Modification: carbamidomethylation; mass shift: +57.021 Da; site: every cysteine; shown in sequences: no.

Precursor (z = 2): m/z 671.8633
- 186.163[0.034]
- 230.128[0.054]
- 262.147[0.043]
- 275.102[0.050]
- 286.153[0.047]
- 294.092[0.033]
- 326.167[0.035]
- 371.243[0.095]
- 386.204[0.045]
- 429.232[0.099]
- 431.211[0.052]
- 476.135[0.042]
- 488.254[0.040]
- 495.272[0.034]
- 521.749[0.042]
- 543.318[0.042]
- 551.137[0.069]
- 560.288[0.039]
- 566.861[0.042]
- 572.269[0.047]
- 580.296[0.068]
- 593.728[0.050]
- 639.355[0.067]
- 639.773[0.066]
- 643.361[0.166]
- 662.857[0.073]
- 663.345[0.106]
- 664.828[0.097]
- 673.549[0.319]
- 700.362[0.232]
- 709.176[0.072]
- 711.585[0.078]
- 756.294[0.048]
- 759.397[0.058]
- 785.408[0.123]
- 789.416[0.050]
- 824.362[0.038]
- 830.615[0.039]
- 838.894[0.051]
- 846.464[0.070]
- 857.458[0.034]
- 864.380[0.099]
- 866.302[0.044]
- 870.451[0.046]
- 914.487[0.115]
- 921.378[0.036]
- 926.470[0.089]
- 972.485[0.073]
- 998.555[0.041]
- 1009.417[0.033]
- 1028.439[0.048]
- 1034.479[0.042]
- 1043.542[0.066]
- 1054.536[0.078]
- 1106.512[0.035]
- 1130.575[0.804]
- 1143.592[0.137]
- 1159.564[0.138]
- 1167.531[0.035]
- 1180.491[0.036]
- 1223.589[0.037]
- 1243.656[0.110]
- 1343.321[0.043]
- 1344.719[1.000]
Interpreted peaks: 371.243 y3 | 429.232 b4 | 431.211 int SEK(+86.04) | 643.361 b5 | 662.857 precursor-H2O(2+) | 663.345 precursor-NH3(2+) | 700.362 y6 | 857.458 b7 | 914.487 y7 | 972.485 b8 | 1043.542 y8 | 1130.575 y9 | 1243.656 y10
Candidate peptides: {"VLSEK(+86.04)DVDPVR": 0.90}
Elemental formula: C58H99N15O21
Calculated monoisotopic mass: 1341.7140 Da
Precursor mass error: -1.4 ppm
Matched intensity: 33%
Cleavages seen: 7 of 10
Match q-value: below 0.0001

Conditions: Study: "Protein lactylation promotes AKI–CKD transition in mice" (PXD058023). The sample was sourced from Mus musculus. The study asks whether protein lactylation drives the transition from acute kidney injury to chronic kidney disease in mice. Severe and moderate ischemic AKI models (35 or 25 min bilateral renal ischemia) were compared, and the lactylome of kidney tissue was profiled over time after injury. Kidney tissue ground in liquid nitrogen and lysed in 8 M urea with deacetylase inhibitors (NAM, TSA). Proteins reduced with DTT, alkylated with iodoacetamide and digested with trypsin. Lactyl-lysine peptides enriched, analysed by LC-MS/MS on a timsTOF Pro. Conditions of this sample: material: kidney. Protease used: trypsin. Instrument of acquisition: timsTOF Pro. Fragment m/z values are singly charged equivalents where a charge could be assigned, and as recorded otherwise.